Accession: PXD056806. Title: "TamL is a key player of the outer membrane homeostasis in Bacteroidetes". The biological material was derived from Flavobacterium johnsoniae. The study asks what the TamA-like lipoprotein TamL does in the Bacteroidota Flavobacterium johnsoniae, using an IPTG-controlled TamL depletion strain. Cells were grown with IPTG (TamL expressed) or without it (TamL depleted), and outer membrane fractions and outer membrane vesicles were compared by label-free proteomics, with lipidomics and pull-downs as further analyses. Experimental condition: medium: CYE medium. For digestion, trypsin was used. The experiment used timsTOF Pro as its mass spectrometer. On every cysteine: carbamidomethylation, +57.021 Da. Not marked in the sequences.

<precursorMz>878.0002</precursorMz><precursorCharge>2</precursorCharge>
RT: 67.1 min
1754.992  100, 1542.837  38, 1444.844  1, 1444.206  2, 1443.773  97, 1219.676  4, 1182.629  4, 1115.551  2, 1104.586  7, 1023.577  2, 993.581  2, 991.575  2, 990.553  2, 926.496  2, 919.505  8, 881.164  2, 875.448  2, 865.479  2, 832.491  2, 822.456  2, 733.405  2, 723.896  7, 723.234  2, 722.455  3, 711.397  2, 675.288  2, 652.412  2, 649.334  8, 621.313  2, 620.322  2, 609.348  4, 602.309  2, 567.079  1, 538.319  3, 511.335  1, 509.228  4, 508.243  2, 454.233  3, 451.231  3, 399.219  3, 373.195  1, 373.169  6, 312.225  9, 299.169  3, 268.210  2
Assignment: LVVPEINASVLTKEDK [0.99]
Chemical formula: C78H135N19O26
Matched intensity: 80%
Bond coverage: 9 of 15
Source protein: Aspartate-semialdehyde dehydrogenase (asd, A0A1J7BVL8)
Position in protein: 104-119
Protein's organism: Flavobacterium johnsoniae
Matched peaks: 299.169 [internal-INA]; 312.225 [b3]; 373.169 [y3-H2O]; 538.319 [b5]; 602.309 [y5-H2O]; 609.348 [y11²⁺]; 620.322 [y5]; 733.405 [y6]; 832.491 [y7]; 919.505 [y8]; 990.553 [y9]; 1104.586 [y10]; 1219.676 [b12-NH3]; 1443.773 [y13]; 1542.837 [y14]; 1754.992 [precursor]